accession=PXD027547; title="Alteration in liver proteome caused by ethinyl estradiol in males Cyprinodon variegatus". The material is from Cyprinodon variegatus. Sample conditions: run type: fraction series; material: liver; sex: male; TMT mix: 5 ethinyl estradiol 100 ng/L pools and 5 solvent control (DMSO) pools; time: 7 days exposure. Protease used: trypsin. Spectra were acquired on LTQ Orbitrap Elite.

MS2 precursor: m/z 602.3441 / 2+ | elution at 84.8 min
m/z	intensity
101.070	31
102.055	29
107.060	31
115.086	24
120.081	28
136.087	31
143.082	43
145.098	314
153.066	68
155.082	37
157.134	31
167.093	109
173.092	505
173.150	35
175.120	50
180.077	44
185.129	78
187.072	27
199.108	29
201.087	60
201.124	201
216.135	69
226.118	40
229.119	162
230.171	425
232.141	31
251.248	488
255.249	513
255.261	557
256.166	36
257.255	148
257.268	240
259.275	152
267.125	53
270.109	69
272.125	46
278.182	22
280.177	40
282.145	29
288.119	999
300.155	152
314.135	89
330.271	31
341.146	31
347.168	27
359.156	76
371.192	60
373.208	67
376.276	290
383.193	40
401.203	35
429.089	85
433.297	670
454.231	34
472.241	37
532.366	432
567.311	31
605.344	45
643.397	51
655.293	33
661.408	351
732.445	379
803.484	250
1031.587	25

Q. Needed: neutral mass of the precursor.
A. The neutral mass is 1202.674 Da, from (m/z − 1.00728) × 2.

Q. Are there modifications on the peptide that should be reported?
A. Yes, specifically a TMT 6/10/11-plex tag on K10.

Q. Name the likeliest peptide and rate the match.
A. TADLAAEVGK[TMT6plex] [almost certain, 99%]

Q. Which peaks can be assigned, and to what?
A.
mz,ion
376.276,y1
433.297,y2
532.366,y3
661.408,y4
732.445,y5
803.484,y6
1031.587,y8
173.092,b2
288.119,b3
401.203,b4
472.241,b5
643.397,y4-H2O
155.082,b2-H2O
270.109,b3-H2O
383.193,b4-H2O
454.231,b5-H2O
145.098,a2
373.208,a4
115.086,AA-CO internal
143.082,AA internal
157.134,LA-CO internal
185.129,LA internal
187.072,AD internal
201.087,AE internal
201.124,DL-CO internal
229.119,DL internal
256.166,LAA internal
272.125,AAE internal
300.155,ADL internal
371.192,ADLA internal
102.055,E immonium
230.171,intact tag

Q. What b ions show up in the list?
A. b2, b3, b4 and b5.